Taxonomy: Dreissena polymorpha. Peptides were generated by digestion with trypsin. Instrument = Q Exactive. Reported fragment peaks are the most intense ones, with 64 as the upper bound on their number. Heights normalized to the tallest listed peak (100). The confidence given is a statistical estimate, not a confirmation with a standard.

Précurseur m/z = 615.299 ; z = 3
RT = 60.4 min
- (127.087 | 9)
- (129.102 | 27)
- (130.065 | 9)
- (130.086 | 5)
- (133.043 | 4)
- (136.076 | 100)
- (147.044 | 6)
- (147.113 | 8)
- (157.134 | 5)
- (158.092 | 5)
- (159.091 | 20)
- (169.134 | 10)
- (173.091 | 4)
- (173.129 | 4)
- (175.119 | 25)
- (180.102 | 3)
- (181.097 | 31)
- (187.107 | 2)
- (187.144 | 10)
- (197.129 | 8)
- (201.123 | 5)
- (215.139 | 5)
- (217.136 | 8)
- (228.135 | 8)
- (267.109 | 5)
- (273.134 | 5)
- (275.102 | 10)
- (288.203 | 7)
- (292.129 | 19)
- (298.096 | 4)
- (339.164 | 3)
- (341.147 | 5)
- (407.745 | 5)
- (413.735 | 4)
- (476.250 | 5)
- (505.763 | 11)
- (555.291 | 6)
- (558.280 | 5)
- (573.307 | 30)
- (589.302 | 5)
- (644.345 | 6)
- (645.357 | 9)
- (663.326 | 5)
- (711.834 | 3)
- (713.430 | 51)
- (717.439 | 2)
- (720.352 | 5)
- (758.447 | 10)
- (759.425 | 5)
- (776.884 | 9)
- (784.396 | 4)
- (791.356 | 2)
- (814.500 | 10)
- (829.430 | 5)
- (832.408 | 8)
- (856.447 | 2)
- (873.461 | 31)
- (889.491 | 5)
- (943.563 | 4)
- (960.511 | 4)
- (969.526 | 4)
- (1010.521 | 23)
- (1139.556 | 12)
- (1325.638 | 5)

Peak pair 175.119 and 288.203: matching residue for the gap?
A gap of 113.084 fits leucine or isoleucine (L/I), residue mass 113.084.

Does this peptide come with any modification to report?
Yes, it has carbamidomethylation on C8.

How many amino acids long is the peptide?
Length: 14 residues.

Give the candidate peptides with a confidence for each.
YQLNWEHC[Carbamidomethyl]PSQLLR, probability 90%

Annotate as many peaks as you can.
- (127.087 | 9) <?>
- (129.102 | 27) <?>
- (130.065 | 9) <?>
- (130.086 | 5) <?>
- (133.043 | 4) <imm(C(cam))>
- (136.076 | 100) <imm(Y)>
- (147.044 | 6) <?>
- (147.113 | 8) <?>
- (157.134 | 5) <?>
- (158.092 | 5) <y1-NH3>
- (159.091 | 20) <imm(W)>
- (169.134 | 10) <?>
- (173.091 | 4) <?>
- (173.129 | 4) <?>
- (175.119 | 25) <y1>
- (180.102 | 3) <?>
- (181.097 | 31) <?>
- (187.107 | 2) <?>
- (187.144 | 10) <?>
- (197.129 | 8) <?>
- (201.123 | 5) <?>
- (215.139 | 5) <?>
- (217.136 | 8) <?>
- (228.135 | 8) <int(LN)>
- (267.109 | 5) <int(EH)>
- (273.134 | 5) <?>
- (275.102 | 10) <b2-NH3>
- (288.203 | 7) <y2>
- (292.129 | 19) <b2>
- (298.096 | 4) <int(HC[Carbamidomethyl])>
- (339.164 | 3) <?>
- (341.147 | 5) <?>
- (407.745 | 5) <?>
- (413.735 | 4) <?>
- (476.250 | 5) <?>
- (505.763 | 11) <y8++>
- (555.291 | 6) <?>
- (558.280 | 5) <?>
- (573.307 | 30) <?>
- (589.302 | 5) <?>
- (644.345 | 6) <?>
- (645.357 | 9) <?>
- (663.326 | 5) <y10++>
- (711.834 | 3) <y11-NH3++>
- (713.430 | 51) <y6>
- (717.439 | 2) <?>
- (720.352 | 5) <y11++>
- (758.447 | 10) <?>
- (759.425 | 5) <?>
- (776.884 | 9) <y12++>
- (784.396 | 4) <?>
- (791.356 | 2) <?>
- (814.500 | 10) <?>
- (829.430 | 5) <?>
- (832.408 | 8) <y13-NH3++>
- (856.447 | 2) <?>
- (873.461 | 31) <y7>
- (889.491 | 5) <?>
- (943.563 | 4) <?>
- (960.511 | 4) <?>
- (969.526 | 4) <?>
- (1010.521 | 23) <y8>
- (1139.556 | 12) <y9>
- (1325.638 | 5) <y10>